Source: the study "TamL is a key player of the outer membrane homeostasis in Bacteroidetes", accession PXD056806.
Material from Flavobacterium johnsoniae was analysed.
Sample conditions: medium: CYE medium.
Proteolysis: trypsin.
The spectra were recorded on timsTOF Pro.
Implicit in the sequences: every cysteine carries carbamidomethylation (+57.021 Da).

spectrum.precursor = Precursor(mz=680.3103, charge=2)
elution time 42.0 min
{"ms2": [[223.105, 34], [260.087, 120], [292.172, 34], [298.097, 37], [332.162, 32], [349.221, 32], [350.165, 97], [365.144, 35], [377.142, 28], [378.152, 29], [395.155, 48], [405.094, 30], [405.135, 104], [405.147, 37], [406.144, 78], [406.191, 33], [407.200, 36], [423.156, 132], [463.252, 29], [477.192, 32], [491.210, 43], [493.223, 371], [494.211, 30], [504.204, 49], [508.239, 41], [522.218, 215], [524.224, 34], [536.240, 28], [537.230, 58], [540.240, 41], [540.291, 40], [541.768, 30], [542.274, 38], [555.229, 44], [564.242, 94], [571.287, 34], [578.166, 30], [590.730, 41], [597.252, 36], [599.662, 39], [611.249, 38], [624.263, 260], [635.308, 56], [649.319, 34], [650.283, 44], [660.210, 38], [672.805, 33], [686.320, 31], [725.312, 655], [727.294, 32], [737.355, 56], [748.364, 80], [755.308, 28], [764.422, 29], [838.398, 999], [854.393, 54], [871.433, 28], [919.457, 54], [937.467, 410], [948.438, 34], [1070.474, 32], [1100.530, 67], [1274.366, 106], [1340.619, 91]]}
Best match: DGSYVITMSDGSK - firm
Elemental formula: C56H90N14O23S | Theoretical neutral mass: 1358.6024 Da | Mass error: +2.7 ppm | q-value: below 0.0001 | From protein: Type IV secretion system putative lipoprotein virB7 (SAMN05444388_10113, A0A1M5FMN5) | Taxon: Flavobacterium johnsoniae | Precursor neutral mass: 1358.606 Da | Residues the ladder does not order: D1-S3, D10-K13
Peak annotations: y4 = 406.191; y5 = 493.223; y6 = 624.263; y7 = 725.312; y8 = 838.398; y9 = 937.467; y10 = 1100.530; b3 = 260.087; b4 = 423.156; b5 = 522.218; b6 = 635.308; y9-H2O = 919.457; y10-H2O(2+) = 541.768; b4-H2O = 405.135; b5-H2O = 504.204; a4 = 395.155; internal SYVI = 463.252; y10-H2O(2+) isotope = 542.274